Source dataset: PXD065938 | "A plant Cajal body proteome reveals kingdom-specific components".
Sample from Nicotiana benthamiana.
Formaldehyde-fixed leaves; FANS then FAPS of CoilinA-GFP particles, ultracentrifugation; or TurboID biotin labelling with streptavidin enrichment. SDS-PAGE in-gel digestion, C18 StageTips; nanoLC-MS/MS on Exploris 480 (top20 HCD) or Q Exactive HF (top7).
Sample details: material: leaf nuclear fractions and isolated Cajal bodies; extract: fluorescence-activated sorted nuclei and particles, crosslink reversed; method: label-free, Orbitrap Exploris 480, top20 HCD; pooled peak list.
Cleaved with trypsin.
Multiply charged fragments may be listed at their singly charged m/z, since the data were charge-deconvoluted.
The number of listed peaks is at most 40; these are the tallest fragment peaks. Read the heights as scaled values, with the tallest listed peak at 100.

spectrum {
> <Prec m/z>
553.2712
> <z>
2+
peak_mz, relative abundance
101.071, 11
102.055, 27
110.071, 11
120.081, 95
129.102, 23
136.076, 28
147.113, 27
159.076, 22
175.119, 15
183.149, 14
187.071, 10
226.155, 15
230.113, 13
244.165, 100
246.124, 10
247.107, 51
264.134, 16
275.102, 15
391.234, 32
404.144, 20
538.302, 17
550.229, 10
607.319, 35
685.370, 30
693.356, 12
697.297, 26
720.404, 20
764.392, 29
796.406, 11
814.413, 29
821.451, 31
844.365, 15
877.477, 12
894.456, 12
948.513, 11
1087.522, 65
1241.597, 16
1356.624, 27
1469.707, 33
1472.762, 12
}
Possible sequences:
1) QYEFFFPK: 99%
Modified residues: none
Molecular formula: C57H72N10O13
Monoisotopic mass: 1104.5280 Da
Precursor mass error: -0.2 ppm
Bond coverage: 6 of 7
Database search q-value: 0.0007
Measured neutral mass: 1104.528 Da
Order not shown by the fragments: Q1-Y2
Explained peaks: 147.113 (y1+) | 244.165 (y2+) | 391.234 (y3+) | 538.302 (y4+) | 685.370 (y5+) | 814.413 (y6+) | 129.102 (y1-H2O+) | 226.155 (y2-H2O+) | 796.406 (y6-H2O+) | 275.102 (b2-NH3+) | 404.144 (b3-NH3+) | 550.229 (b4-H2O+) | 697.297 (b5-H2O+) | 844.365 (b6-H2O+) | 101.071 (a1+) | 264.134 (a2+) | 102.055 (immonium E) | 120.081 (immonium F) | 136.076 (immonium Y)